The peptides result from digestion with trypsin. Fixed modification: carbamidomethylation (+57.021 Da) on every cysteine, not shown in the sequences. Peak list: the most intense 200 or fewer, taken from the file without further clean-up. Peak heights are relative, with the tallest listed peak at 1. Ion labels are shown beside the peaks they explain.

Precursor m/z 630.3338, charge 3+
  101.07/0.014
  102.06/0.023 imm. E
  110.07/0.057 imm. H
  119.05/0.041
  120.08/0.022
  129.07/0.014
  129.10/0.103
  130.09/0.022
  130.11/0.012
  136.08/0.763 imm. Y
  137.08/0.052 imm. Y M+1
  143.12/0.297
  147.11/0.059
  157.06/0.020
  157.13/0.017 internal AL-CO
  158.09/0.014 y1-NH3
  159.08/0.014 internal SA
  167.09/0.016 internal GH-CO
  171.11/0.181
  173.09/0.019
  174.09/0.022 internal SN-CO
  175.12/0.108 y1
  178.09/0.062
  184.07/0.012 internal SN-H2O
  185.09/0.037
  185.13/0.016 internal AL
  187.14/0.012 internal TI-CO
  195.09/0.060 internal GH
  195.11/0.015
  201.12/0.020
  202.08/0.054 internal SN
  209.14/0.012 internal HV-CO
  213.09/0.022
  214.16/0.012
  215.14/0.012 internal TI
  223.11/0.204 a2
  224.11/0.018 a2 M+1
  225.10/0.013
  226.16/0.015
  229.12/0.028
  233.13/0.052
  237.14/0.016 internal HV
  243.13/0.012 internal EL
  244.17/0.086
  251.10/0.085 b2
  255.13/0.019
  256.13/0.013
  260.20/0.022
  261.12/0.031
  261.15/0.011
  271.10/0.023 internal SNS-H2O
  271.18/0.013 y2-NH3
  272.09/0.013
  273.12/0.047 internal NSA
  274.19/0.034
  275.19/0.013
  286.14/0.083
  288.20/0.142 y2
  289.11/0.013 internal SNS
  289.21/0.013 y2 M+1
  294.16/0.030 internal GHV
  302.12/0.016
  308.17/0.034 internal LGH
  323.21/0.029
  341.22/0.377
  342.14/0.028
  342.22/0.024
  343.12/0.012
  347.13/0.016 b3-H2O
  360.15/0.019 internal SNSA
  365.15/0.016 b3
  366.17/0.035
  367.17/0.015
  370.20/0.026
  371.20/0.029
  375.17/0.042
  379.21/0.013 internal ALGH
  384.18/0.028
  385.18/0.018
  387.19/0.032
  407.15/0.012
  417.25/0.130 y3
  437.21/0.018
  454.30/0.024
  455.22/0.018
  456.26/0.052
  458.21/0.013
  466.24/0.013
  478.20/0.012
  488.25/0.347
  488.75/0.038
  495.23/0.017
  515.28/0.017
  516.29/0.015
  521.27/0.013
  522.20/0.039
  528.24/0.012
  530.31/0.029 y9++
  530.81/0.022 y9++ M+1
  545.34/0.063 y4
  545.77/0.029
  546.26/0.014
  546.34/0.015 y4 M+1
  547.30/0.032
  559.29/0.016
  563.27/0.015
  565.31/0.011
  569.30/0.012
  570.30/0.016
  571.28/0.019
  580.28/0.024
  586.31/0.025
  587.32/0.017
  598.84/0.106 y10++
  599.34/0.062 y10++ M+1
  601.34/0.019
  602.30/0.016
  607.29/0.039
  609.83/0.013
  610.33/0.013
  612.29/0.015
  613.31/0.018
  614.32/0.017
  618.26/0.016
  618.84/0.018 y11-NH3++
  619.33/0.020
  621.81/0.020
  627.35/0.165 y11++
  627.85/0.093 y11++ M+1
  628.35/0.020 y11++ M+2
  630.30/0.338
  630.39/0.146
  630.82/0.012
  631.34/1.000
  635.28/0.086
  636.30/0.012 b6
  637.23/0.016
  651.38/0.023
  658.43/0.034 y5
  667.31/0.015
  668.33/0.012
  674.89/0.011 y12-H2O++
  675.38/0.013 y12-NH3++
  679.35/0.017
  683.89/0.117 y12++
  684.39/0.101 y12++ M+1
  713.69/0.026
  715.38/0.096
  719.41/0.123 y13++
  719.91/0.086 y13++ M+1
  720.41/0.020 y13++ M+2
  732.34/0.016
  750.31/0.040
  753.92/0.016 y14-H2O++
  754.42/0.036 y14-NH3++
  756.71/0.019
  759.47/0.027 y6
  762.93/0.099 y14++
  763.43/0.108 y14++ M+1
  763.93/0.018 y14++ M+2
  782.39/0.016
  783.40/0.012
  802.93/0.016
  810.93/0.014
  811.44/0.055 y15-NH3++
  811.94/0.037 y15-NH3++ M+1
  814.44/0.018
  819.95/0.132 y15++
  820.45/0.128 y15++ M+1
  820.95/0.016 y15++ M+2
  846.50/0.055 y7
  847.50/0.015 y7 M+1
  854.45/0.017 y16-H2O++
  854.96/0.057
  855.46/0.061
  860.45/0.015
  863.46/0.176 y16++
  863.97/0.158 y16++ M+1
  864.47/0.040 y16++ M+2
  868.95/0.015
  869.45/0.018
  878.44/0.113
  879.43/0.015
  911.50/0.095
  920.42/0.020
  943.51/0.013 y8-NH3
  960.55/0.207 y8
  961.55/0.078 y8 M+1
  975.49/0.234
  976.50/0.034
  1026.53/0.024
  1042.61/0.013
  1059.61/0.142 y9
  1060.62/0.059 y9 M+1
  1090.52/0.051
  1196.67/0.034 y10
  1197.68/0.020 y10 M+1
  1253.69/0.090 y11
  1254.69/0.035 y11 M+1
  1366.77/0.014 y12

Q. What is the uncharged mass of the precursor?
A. With 1.00728 as the proton mass, (m/z − 1.00728) × 3 = 1887.980 Da.

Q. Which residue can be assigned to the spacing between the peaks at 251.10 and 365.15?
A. The gap is 114.05, which matches asparagine (N), residue mass 114.04.

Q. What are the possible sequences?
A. YSNSALGHVNSTIKELR - 99%
Apparently also in the isolation window: GLDPYNM[Oxidation]LPPK (2+, m/z 630.82): y1 147.11, b2 171.11, y2 244.17, b3 286.14, y3 341.22, y4 454.30, y5 601.34, y6 715.38, y7 878.44, y8 975.49, y9 1090.52